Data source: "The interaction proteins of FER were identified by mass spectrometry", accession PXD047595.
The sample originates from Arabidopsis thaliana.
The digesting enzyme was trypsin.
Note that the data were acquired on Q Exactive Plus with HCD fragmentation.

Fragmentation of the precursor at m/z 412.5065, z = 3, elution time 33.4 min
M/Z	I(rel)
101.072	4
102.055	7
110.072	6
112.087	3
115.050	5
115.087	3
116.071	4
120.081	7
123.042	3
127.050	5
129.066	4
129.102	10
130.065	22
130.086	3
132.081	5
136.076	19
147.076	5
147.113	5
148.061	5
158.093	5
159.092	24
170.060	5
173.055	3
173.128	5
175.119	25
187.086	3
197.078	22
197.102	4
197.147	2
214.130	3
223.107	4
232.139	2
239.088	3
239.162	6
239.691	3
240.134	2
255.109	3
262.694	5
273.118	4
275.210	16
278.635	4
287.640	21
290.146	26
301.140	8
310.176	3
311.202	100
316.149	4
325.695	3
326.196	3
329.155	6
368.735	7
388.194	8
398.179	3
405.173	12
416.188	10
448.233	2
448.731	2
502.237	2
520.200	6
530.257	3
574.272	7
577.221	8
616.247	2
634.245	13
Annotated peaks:
y1 175.119
y2 290.146
y3 405.173
y4 520.200
y5 577.221
y6 634.245
b2 214.130
b3 329.155
b4 416.188
y1-NH3 158.093
y2-NH3 273.118
b2-NH3 197.102
b4-H2O 398.179
a4 388.194
immonium R-NH3 112.087
immonium W 159.092
Interpretation: GRDSWGGDDDR - 99%
Modified residues: none | Precursor error: +1.1 ppm | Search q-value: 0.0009 | Order not shown by the fragments: G1-R2